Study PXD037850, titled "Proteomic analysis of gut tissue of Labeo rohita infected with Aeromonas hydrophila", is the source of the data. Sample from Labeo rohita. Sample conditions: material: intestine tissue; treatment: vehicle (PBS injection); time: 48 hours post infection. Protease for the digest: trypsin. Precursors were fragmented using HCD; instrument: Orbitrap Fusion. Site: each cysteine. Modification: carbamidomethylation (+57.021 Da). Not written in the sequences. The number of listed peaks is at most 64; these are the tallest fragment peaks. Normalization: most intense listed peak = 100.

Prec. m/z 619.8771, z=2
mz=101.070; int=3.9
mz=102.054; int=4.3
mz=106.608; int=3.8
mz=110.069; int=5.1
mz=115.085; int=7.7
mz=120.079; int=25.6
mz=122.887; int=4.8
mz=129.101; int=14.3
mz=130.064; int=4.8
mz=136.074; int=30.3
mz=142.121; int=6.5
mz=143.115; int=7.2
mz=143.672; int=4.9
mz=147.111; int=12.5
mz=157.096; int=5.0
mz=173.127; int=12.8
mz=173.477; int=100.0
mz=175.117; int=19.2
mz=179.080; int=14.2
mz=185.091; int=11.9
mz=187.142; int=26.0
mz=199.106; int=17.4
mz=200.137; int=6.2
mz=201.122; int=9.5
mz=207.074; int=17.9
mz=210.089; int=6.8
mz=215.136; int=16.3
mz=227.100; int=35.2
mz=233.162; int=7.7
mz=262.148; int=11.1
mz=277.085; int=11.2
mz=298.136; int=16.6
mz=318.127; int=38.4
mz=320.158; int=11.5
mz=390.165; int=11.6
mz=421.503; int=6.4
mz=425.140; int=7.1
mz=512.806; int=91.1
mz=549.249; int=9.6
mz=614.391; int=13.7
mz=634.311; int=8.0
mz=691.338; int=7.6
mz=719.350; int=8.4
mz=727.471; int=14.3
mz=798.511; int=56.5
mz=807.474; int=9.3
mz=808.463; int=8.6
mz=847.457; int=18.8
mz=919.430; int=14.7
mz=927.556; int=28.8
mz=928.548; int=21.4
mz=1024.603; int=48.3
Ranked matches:
- ITPEALNVLIR, 0.99
Elemental formula: C56H99N15O16; Calculated mass: 1237.7394 Da; Mass error: +0.2 ppm; Protein match: Lon protease homolog, mitochondrial (LONP1, A0ABQ8LLI7); Residues: 727-737; Species: Labeo rohita; Observed mass: 1237.740 Da; Residues whose order the peaks leave open: I1-T2, N7-I10
Ion assignments:
- imm(E), 102.054
- y_1, 175.117
- a_2, 187.142
- b_2, 215.136
- internal PEA, 298.136
- y_9^2+, 512.806
- y_5, 614.391
- y_6, 727.471
- y_7, 798.511
- y_8, 927.556
- y_9, 1024.603